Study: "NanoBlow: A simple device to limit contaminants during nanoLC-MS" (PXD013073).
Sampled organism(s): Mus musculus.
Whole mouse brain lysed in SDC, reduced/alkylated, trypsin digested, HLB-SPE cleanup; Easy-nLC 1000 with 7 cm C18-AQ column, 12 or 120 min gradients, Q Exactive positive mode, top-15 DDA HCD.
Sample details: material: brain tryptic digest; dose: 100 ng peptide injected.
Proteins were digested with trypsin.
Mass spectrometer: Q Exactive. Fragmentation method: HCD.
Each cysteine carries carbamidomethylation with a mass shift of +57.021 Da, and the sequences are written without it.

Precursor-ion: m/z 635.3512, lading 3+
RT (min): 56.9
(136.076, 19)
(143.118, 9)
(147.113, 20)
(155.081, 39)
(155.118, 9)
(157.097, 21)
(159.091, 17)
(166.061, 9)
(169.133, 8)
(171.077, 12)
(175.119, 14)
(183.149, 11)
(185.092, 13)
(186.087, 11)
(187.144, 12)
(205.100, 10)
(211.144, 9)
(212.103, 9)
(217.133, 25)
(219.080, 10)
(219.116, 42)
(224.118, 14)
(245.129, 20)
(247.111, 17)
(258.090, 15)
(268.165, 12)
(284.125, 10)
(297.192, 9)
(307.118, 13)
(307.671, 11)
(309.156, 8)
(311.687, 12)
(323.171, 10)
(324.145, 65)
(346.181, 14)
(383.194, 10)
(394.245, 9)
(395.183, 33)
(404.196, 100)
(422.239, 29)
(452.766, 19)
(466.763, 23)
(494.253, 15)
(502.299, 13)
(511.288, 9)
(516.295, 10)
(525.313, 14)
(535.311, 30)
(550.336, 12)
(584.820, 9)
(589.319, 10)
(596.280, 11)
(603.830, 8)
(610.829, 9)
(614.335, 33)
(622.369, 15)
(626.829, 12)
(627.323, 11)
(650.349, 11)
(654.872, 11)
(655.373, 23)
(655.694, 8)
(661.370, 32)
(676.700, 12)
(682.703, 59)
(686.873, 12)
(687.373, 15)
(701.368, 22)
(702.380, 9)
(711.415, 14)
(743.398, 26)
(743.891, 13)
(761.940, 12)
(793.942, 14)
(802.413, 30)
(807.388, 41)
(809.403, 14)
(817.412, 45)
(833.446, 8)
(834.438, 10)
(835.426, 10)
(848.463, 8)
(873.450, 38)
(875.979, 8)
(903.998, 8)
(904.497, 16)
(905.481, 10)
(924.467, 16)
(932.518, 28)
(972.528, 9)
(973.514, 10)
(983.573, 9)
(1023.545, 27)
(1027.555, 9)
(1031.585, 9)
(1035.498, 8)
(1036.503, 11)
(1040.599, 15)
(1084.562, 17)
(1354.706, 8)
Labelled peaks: y1 147.113, b2 155.081, int. GPG 212.103, int. PGI 268.165, int. PGE 284.125, y5²⁺ 307.671, b4 309.156, int. PGEV 383.194, a5 394.245, y3 404.196, b5 422.239, b10²⁺ 466.763, b11²⁺ 516.295, b6 550.336, y5 614.335, b8-NH3 687.373, y6 701.368, y7 802.413, b9 833.446, y8 873.450, y18²⁺ 903.998, y18²⁺ 13C 904.497, b10 932.518, y9 972.528, b11 1031.585, y13 1354.706
Possible identities: {"PGPGIKPGEVVATSPLPCK": "99%"}
PTMs: only the fixed ones
Molecular formula: C85H142N22O25S
Precursor error: +4.2 ppm
Bonds covered: 13 of 18
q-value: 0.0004
Protein: Inositol-3-phosphate synthase 1 (Isyna1, Q9JHU9)
Species: Mus musculus
Neutral mass: 1903.032 Da